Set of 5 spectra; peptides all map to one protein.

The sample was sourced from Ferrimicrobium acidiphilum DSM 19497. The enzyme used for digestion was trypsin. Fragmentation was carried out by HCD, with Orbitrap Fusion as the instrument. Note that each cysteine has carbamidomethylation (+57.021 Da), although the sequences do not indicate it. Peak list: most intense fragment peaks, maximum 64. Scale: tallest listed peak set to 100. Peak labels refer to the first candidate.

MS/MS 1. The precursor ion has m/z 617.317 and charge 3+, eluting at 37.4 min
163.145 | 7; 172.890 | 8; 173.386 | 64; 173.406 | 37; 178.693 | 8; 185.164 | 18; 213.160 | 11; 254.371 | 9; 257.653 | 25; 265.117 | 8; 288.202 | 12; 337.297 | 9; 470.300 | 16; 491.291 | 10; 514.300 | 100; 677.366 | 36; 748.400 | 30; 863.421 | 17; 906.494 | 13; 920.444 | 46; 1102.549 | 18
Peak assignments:
514.300  y4
920.444  y8
677.366  y5
748.400  y6
257.653  y4++
185.164  a2
1102.549  b11
863.421  y7
470.300  b5
288.202  y2
213.160  b2
Top hit: LVTGVIDTMGDAYPELR [99%]

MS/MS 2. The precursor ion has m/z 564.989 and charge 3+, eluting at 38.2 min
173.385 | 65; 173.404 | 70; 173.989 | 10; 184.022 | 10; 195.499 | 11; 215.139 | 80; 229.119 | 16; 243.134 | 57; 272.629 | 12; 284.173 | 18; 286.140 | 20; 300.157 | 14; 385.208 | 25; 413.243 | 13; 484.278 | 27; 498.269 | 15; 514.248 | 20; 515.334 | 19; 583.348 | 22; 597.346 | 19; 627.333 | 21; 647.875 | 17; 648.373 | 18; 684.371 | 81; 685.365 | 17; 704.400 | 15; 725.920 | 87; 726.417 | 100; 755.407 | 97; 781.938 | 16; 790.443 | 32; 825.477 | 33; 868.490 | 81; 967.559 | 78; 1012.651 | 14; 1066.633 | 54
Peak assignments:
726.417  y14++ iso1
755.407  y7
725.920  y14++
684.371  y6
868.490  y8
215.139  a2
967.559  y9
243.134  b2
1066.633  y10
825.477  b8
790.443  y15++
484.278  y9++
385.208  internal-GVEV
583.348  y11++
627.333  b6
286.140  internal-EGV
597.346  y5
648.373  y12++ iso1
284.173  y2
647.875  y12++
781.938  y15-NH3++
229.119  internal-VE
498.269  y4
300.157  b3
Top hit: LEGVEVVVLASVVDHK [99%]

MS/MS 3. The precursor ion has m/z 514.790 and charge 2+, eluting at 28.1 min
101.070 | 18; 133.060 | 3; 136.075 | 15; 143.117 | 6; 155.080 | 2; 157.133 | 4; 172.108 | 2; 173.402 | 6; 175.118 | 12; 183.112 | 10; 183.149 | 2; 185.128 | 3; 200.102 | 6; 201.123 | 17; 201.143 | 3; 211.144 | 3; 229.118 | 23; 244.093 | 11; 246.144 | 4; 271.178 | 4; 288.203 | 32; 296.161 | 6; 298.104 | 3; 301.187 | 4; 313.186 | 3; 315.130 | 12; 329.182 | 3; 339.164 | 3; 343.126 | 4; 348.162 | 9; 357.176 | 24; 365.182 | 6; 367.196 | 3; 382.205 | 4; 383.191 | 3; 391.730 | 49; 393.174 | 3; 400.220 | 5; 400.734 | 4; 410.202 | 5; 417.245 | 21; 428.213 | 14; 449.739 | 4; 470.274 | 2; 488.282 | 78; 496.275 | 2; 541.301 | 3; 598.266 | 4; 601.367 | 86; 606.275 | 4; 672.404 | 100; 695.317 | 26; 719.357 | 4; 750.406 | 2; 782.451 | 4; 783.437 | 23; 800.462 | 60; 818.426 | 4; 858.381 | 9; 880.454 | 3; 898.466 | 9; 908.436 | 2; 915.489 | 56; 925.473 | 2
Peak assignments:
672.404  y6
601.367  y5
488.282  y4
800.462  y7
915.489  y8
391.730  y7-H2O++
288.203  y2
357.176  b3
229.118  b2
783.437  y7-NH3
417.245  y3
101.070  Imm-Q
201.123  a2
428.213  b4
315.130  internal-DQA
175.118  y1
244.093  internal-DQ
898.466  y8-NH3
200.102  internal-QA
400.220  y3-NH3
410.202  b4-H2O
782.451  y7-H2O
400.734  y7++
301.187  y5++
157.133  internal-AL-CO
449.739  y8-NH3++
271.178  y2-NH3
339.164  b3-H2O
185.128  internal-AL
541.301  b5
313.186  internal-QAL
329.182  a3
470.274  y4-H2O
172.108  internal-QA-CO
Top hit: LDQALAELR [99%]

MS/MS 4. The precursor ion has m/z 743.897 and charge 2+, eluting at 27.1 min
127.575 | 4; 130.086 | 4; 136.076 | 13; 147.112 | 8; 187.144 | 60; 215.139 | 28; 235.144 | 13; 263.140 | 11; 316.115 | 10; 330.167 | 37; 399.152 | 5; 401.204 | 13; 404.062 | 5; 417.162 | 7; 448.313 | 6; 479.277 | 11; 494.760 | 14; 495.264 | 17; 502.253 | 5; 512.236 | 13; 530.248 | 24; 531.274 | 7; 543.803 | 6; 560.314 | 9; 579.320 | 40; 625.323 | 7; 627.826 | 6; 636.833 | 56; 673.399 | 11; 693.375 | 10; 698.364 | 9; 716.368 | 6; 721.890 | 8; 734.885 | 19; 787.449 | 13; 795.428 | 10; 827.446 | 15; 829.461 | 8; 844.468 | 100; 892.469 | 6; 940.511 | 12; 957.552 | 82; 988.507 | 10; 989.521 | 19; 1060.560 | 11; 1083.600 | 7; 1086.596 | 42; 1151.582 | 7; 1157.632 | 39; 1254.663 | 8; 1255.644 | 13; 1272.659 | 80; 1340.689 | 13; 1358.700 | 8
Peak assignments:
844.468  y7
957.552  y8
1272.659  y11
187.144  a2
636.833  y11++
1086.596  y9
579.320  y10++
1157.632  y10
330.167  b3
215.139  b2
530.248  b5
827.446  y7-NH3
512.236  b5-H2O
401.204  b4
787.449  y6
1255.644  y11-NH3
1340.689  b12
479.277  y8++
673.399  y5
316.115  internal-DAE
693.375  y12++
560.314  y4
147.112  y1
625.323  b6-H2O
543.803  y9++
627.826  y11-H2O++
502.253  a5
130.086  y1-NH3
Top hit: TLDAELGNLRQEK [99%]

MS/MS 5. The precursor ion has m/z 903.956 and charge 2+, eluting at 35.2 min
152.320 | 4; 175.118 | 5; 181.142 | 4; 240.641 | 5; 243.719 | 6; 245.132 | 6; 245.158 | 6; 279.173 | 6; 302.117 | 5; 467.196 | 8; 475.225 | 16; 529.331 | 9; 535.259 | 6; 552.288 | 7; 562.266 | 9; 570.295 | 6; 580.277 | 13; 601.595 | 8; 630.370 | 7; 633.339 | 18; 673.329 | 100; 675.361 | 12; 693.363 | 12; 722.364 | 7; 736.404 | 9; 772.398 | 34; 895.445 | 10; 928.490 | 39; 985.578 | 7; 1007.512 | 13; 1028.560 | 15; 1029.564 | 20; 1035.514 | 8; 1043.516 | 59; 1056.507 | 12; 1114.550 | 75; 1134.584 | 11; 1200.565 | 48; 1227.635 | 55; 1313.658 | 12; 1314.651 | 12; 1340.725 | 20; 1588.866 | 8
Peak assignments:
673.329  y6
1114.550  y11
1043.516  y10
1227.635  y12
928.490  y9
772.398  y7
1340.725  y13
475.225  y4
580.277  b5
675.361  b6-H2O
1314.651  b13-H2O
693.363  b6
1134.584  b11
895.445  p-NH3++
562.266  b5-H2O
467.196  b4
1035.514  b10
552.288  a5
302.117  b3-H2O
175.118  y1
Top hit: AM(+15.99)TFLLADGVVPTNEGR [99%]

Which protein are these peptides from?
Alanine--tRNA ligase (alaS, A0A0D8FXD1).

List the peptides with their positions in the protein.
AMTFLLADGVVPTNEGR (280-296), LVTGVIDTMGDAYPELR (324-340), TLDAELGNLRQEK (727-739), LEGVEVVVLASVVDHK (778-793), LDQALAELR (840-848).

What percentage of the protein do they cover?
Covered residues: 72/855 (8%).